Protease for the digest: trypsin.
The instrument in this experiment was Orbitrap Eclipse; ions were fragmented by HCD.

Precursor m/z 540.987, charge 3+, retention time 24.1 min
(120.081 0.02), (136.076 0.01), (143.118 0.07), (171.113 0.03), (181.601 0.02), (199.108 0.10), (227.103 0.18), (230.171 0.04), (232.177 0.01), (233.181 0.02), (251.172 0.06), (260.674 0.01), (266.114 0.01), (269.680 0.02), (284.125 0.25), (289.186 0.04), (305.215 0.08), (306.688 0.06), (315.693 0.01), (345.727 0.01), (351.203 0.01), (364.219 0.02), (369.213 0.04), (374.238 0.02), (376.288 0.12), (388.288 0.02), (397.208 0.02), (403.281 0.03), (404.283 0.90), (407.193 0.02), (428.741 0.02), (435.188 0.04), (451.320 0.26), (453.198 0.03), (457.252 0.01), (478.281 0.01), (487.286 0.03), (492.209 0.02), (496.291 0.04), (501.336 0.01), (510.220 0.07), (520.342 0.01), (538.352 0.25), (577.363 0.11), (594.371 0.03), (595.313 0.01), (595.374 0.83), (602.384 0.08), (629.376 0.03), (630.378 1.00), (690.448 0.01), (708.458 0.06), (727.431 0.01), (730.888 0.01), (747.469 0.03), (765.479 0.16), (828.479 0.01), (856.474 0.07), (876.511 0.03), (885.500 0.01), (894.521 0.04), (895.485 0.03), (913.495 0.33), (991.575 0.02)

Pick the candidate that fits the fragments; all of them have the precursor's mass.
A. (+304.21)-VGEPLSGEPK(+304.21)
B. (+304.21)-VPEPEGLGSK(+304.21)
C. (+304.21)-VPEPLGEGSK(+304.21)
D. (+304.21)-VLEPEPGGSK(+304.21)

B, i.e. (+304.21)-VPEPEGLGSK(+304.21). A count of matched b and y ions gives 2 for A, 15 for B, 11 for C and 5 for D.

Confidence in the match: 99%
Annotated peaks: 630.378 (b3), 404.283 (b1), 595.374 (y3), 913.495 (b6), 451.320 (y1), 538.352 (y2), 284.125 (internal PEG), 227.103 (internal PE), 765.479 (y5), 376.288 (a1), 577.363 (y3-H2O), 199.108 (internal PE-CO), 602.384 (a3), 305.215 (whole tag), 143.118 (internal GL-CO), 856.474 (b5), 510.220 (internal PEPEG), 708.458 (y4), 496.291 (y7^2+), 289.186 (y3-H2O^2+), 894.521 (y6), 171.113 (internal GL), 895.485 (b6-H2O), 487.286 (y7-H2O^2+), 876.511 (y6-H2O), 747.469 (y5-H2O), 453.198 (internal PEPE), 374.238 (y5-H2O^2+), 397.208 (internal PEGL), 269.680 (y2^2+), 991.575 (y7), 501.336 (b2), 345.727 (y4-H2O^2+), 260.674 (y2-H2O^2+), 520.342 (y2-H2O), 690.448 (y4-H2O), 266.114 (internal PEG-H2O), 727.431 (b4), 885.500 (a6), 828.479 (a5)